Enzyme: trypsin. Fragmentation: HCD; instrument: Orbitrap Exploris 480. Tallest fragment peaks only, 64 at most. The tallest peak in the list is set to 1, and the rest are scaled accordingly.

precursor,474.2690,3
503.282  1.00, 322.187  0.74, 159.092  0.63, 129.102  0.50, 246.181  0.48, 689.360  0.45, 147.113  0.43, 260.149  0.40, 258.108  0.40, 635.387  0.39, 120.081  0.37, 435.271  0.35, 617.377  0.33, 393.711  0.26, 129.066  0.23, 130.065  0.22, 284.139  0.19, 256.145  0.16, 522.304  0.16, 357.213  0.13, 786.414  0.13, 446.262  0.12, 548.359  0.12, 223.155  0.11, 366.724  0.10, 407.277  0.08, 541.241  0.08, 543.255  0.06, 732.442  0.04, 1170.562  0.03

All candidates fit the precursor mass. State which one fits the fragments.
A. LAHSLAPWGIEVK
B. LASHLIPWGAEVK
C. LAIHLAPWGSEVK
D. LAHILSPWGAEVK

D, which is LAHILSPWGAEVK. The b and y ions that match come to 4 for A, 11 for B, 4 for C and 13 for D.

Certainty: 99%
Annotation:
129.07 → internal GA
129.10 → y1-18
147.11 → y1
159.09 → imm W
246.18 → y2
256.15 → internal PW-28
258.11 → internal GAE
284.14 → internal PW
322.19 → b3
357.21 → y3-18
366.72 → b7^2
393.71 → y7^2
407.28 → a4
435.27 → b4
446.26 → y4
503.28 → y5
541.24 → internal PWGAE
548.36 → b5
617.38 → b6-18
635.39 → b6
689.36 → y6
732.44 → b7
786.41 → y7